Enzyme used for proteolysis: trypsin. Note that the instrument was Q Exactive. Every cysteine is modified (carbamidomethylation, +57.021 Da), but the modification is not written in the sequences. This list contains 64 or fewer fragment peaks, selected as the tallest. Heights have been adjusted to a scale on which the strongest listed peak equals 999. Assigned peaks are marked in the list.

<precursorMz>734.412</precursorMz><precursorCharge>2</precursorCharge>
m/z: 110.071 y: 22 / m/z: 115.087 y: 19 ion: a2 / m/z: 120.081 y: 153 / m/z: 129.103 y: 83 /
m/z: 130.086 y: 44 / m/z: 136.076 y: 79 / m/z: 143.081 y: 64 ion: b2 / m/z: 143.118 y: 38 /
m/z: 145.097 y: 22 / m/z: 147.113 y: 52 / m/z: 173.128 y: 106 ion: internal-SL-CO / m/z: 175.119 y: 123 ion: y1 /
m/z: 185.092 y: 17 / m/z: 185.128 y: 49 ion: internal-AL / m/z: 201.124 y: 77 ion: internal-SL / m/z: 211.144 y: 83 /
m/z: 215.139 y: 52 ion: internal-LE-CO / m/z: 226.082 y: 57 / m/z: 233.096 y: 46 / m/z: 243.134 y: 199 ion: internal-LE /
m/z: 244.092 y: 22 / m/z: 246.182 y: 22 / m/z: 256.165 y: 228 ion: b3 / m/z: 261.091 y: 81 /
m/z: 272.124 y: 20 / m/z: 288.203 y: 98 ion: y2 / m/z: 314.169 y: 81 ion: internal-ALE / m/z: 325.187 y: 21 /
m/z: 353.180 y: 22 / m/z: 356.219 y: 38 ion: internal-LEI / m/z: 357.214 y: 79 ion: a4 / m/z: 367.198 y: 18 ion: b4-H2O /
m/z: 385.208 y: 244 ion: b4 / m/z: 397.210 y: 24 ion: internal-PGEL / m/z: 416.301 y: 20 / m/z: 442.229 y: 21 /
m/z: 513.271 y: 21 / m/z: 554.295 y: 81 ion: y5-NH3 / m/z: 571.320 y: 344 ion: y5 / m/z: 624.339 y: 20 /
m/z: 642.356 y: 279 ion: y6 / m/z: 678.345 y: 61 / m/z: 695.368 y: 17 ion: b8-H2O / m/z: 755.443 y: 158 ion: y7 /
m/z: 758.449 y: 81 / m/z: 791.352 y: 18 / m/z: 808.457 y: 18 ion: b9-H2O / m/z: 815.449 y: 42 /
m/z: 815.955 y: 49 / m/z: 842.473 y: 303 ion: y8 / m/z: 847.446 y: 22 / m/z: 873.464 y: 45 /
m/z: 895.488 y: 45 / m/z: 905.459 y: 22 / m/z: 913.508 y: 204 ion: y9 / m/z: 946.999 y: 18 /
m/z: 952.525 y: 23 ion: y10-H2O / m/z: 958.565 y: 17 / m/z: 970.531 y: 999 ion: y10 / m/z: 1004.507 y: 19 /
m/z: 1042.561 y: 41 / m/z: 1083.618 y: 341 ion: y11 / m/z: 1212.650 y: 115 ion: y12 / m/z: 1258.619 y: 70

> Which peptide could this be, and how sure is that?
1. AALEIGASLAPGELR - secure

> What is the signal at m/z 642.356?
The peak at m/z 642.356 is y6: the last 6 residues (APGELR), charge 1+.

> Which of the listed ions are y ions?
y1, y2, y5, y6, y7, y8, y9, y10, y11 and y12.

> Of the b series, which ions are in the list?
b2, b3 and b4.